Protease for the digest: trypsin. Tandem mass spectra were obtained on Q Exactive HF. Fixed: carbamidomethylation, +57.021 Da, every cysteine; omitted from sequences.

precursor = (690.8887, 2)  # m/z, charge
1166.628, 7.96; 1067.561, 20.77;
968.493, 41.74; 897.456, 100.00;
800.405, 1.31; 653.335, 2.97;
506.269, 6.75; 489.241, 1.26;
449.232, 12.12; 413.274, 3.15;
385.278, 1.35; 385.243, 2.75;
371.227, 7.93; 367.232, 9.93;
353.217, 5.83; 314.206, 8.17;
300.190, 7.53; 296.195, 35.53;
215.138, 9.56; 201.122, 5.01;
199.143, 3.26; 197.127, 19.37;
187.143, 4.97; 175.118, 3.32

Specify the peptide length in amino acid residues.
12 amino acid residues.

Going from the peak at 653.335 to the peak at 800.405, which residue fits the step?
The distance between the peaks is 147.070, which fits the residue mass of phenylalanine (F), 147.068.

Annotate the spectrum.
175.118 [y1 +R]; 506.269 [y4 +PYA]; 653.335 [y5 +F]; 800.405 [y6 +F]; 897.456 [y7 +P]; 449.232 [y7(2+)]; 968.493 [y8 +A]; 1067.561 [y9 +V]; 1166.628 [y10 +V]; 215.138 [b2 +IT]; 314.206 [b3 +V]; 413.274 [b4 +V]; 489.241 [y4-17]; 197.127 [b2-18]; 296.195 [b3-18]; 187.143 [a2]; 385.278 [a4]; 199.143 [internal-VV]; 201.122 [internal-TV]; 300.190 [internal-TVV]; 367.232 [internal-VVAP]; 371.227 [internal-TVVA]

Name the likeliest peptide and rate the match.
ITVVAPFFPYAR (confidence 0.99)

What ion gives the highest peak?
m/z 897.456 is labelled y7, which refers to the last 7 residues (PFFPYAR), charge 1+.

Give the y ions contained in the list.
y1, y4, y5, y6, y7, y8, y9 and y10.

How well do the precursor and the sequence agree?
Calculation gives m/z 690.8874, hence an error of +1.9 ppm.